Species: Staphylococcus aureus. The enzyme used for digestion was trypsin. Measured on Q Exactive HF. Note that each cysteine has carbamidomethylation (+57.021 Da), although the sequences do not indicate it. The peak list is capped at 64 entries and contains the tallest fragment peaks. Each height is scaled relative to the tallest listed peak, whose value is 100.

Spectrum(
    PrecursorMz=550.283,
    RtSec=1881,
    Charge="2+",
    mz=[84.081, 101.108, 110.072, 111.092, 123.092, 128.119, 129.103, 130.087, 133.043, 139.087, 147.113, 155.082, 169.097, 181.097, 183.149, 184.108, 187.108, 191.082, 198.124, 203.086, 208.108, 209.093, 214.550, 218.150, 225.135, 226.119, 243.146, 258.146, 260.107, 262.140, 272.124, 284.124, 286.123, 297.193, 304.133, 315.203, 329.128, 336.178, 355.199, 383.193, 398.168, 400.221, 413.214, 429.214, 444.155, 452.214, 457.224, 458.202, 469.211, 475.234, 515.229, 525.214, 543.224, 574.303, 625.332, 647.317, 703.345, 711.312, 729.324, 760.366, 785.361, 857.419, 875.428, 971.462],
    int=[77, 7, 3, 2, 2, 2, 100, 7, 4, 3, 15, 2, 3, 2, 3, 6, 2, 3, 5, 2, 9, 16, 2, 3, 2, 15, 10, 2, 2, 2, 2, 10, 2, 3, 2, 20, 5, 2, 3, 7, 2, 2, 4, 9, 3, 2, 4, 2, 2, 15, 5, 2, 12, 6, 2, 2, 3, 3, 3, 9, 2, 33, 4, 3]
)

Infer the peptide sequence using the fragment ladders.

Precursor m/z 550.283, charge 2+, neutral mass 1098.551 Da.

y series read C-terminus first; origin at water plus a proton (19.018):
y1 147.113: +128.095 = K
y2 218.150: +71.037 = A
y3 315.203: +97.053 = P
y4 475.234: +160.031 = C(+57.02)
y5 574.303: +99.069 = V
y6 703.345: +129.042 = E
y7 760.366: +57.021 = G
y8 857.419: +97.053 = P
y9 971.462: +114.043 = N
End of the y ladder to MH+: 128.10 = K

b series read N-terminus first; origin at a proton (1.007):
b2 243.146: +242.139 = tentatively E + L/I, or K + N, order unknown
b(n) 625.332: +382.186 = a gap of unknown composition
b(n) 785.361: +160.029 = C(+57.02)
Last b -> MH+ - H2O (whole peptide): 296.19 = a gap of unknown composition

The peptide assignment is KNPGEVCPAK, for which the calculated mass is 1098.549 Da.

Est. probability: 0.99
Fragment matches: 84.081 (imm K-NH3), 101.108 (a1), 129.103 (y1-H2O), 130.087 (y1-NH3), 133.043 (imm C(cam)), 147.113 (y1), 218.150 (y2), 225.135 (b2-H2O), 226.119 (b2-NH3), 243.146 (b2), 284.124 (int(PGE)), 297.193 (y3-H2O), 315.203 (y3), 329.128 (int(CPA)), 383.193 (int(PGEV)), 398.168 (int(NPGE)), 429.214 (y8^2+), 457.224 (y4-H2O), 475.234 (y4), 543.224 (int(PGEVC)), 574.303 (y5), 625.332 (b6), 703.345 (y6), 760.366 (y7), 785.361 (b7), 857.419 (y8), 971.462 (y9)